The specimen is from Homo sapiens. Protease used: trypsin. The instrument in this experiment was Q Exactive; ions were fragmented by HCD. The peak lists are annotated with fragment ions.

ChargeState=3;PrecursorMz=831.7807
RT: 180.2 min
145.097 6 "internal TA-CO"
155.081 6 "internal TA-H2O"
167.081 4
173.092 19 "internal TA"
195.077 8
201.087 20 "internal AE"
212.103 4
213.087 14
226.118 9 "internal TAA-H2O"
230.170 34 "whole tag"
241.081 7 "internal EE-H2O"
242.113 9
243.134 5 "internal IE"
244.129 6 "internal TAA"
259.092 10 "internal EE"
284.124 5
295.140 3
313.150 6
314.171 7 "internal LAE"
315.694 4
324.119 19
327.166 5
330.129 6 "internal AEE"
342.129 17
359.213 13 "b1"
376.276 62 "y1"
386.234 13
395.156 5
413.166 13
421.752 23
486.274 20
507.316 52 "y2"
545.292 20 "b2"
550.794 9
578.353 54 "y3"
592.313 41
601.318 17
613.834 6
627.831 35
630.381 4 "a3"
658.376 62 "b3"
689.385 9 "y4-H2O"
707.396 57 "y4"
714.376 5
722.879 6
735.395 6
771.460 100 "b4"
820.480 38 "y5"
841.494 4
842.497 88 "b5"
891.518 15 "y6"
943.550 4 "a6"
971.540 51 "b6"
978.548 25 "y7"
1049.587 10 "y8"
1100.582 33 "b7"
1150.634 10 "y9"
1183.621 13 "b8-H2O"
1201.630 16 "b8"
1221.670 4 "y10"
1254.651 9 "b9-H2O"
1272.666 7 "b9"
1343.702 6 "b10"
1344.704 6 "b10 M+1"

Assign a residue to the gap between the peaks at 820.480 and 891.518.
Spacing 71.038 -> alanine (A), residue mass 71.037.

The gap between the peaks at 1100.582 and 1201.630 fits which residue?
It works out to 101.048, which fits threonine (T) (residue mass 101.048).

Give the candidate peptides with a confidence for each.
[+229.1629]-EWLLAEETAATASAIEAMK[+229.1629]
Certainty: high, 99%
Next best: none